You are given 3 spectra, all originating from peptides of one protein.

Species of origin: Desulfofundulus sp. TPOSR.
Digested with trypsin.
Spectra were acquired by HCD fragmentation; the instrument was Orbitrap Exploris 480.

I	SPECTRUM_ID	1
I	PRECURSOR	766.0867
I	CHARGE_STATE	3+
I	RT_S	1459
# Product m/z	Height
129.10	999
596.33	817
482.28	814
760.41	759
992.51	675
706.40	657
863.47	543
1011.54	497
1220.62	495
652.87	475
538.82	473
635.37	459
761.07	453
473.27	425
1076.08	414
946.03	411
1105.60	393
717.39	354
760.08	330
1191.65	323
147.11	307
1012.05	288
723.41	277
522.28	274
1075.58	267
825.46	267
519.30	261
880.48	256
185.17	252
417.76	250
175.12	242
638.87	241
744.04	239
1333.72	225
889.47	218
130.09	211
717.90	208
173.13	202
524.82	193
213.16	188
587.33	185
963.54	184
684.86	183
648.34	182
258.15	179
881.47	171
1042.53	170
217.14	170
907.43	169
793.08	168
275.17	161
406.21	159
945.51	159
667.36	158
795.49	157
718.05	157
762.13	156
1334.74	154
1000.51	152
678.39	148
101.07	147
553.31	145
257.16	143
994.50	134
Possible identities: {"RVHELAKELDIESKELMQK": "99%"}
Labelled peaks: 129.10: y1-H2O+; 596.33: b10++; 482.28: b8++; 760.41: parent-NH3+++; 992.51: y8+; 706.40: b6+; 863.47: y7+; 1011.54: b17++; 1220.62: y10+; 652.87: b11++; 538.82: b9++; 635.37: b5+; 473.27: b8-H2O++; 1076.08: b18++ 13C; 946.03: b16++; 1105.60: y9+; 717.39: b12++; 760.08: parent-H2O+++; 1191.65: b10+; 147.11: y1+; 522.28: b4+; 1075.58: b18++; 519.30: y4+; 880.48: b15-H2O++; 417.76: b7++; 1333.72: y11+; 889.47: b15++; 130.09: y1-NH3+; 587.33: b10-H2O++; 963.54: b8+; 648.34: y5+; 258.15: y2-NH3+; 275.17: y2+; 406.21: y3+; 667.36: y11++; 101.07: Imm-Q; 553.31: y9++; 257.16: y2-H2O+

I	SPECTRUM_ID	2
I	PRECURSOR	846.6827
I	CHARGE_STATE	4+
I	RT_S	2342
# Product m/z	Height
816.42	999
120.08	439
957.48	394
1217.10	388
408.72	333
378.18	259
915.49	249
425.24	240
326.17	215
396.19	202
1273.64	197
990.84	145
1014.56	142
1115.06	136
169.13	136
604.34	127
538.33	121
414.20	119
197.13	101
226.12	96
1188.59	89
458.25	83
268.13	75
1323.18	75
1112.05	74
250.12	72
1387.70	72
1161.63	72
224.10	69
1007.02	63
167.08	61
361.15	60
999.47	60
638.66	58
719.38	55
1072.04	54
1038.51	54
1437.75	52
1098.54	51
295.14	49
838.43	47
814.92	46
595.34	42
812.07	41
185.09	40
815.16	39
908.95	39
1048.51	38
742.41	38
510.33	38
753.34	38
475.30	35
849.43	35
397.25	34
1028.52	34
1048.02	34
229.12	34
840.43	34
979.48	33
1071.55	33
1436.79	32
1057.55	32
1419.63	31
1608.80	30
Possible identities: {"AGPSTPVEVLGFSEVPHAGDQFFVVPDEKTAR": "99%"}
Labelled peaks: 816.42: y7+; 120.08: Imm-F; 957.48: y17++; 1217.10: y22++; 408.72: y7++; 915.49: y8+; 425.24: int(PVEV); 326.17: int(PVE); 396.19: b5-H2O+; 1273.64: y23++; 990.84: y27+++; 1014.56: y9+; 1115.06: y20++; 169.13: int(PV-CO); 604.34: y5+; 538.33: int(PVEVL); 414.20: b5+; 197.13: int(PV); 226.12: b3+; 1188.59: y21++; 458.25: y8++; 1323.18: y24++; 1112.05: b22++; 1387.70: y25++; 1161.63: y10+; 1007.02: y18++; 167.08: int(PS-H2O); 638.66: y17+++; 719.38: y6+; 1038.51: b21++; 295.14: b4-H2O+; 838.43: b9+; 595.34: int(PVEVLG); 185.09: int(PS); 908.95: y16++; 475.30: y4+; 849.43: y23+++; 229.12: int(VE); 840.43: y15++; 1608.80: y14+

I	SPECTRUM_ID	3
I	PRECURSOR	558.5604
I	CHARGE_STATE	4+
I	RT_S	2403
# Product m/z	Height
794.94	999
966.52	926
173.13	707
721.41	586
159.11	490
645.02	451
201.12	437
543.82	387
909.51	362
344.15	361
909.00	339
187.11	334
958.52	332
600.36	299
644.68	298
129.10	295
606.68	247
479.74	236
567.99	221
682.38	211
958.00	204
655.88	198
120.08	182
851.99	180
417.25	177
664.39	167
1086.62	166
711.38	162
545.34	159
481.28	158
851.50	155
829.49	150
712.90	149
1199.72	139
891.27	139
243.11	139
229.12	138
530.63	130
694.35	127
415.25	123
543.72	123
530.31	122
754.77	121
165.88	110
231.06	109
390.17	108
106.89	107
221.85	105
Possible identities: {"VSLDDLFNQIKEGQVKELR": "99%"}
Labelled peaks: 794.94: y13++; 966.52: y16++; 173.13: int(SL-CO); 721.41: y12++; 159.11: a2+; 645.02: y16+++ 13C; 201.12: int(SL); 543.82: y9++; 344.15: int(LDD); 909.00: y15++; 187.11: b2+; 958.52: y8+; 600.36: y10++; 644.68: y16+++; 567.99: y14+++; 682.38: y17+++; 958.00: y16-NH3++; 655.88: y11-NH3++; 120.08: Imm-F; 417.25: y3+; 664.39: y11++; 1086.62: y9+; 711.38: y18+++; 545.34: y4+; 481.28: y12+++; 851.50: y14++; 829.49: y7+; 712.90: y12-NH3++; 1199.72: y10+; 243.11: int(NQ); 229.12: int(LD); 415.25: y7++; 530.31: y13+++; 231.06: int(DD)

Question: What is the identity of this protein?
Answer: Translation initiation factor IF-2 (infB, A0A1M6B4N7, Desulfofundulus thermosubterraneus).

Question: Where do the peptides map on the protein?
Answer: RVHELAKELDIESKELMQK (5-23), AGPSTPVEVLGFSEVPHAGDQFFVVPDEKTAR (580-611), VSLDDLFNQIKEGQVKELR (633-651).

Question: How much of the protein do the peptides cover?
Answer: Sequence coverage is 8% (70 of 851 residues).